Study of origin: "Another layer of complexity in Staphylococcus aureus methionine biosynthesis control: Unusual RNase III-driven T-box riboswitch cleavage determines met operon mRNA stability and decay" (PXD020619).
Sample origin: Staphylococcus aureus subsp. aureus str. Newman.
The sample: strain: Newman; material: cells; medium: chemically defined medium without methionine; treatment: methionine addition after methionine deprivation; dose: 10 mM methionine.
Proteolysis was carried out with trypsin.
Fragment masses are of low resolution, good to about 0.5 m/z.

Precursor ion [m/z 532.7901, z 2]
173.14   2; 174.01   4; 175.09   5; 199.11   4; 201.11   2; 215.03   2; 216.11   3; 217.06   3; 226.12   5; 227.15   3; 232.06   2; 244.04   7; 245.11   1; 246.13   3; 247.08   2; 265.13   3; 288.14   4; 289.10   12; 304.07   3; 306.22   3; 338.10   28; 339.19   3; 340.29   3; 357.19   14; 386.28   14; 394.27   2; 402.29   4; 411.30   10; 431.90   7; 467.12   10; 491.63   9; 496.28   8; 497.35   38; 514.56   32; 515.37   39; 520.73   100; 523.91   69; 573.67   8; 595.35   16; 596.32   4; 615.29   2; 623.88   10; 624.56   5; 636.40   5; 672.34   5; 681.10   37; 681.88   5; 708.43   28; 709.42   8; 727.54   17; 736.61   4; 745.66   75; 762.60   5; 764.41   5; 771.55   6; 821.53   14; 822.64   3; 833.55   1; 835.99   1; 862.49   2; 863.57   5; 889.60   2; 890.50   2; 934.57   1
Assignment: NEIIKEYR [secure]
Elemental formula: C47H77N13O15 | Intensity explained: 32% | Bond coverage: 6 of 7 | Source protein: Small ribosomal subunit protein uS15 (rpsO, A6QGH2) | Protein positions: 9-16
Fragment matches:
y1 175.09
y2 338.10
y3 467.12
y4 595.35
y5 708.43
y6 821.53
y6++ 411.30
b2 244.04
b3 357.19
b6 727.54
b7 890.50
b2-H2O 226.12
a2 216.11
p-H2O++ 523.91
y4 iso1 596.32
y6 iso1 822.64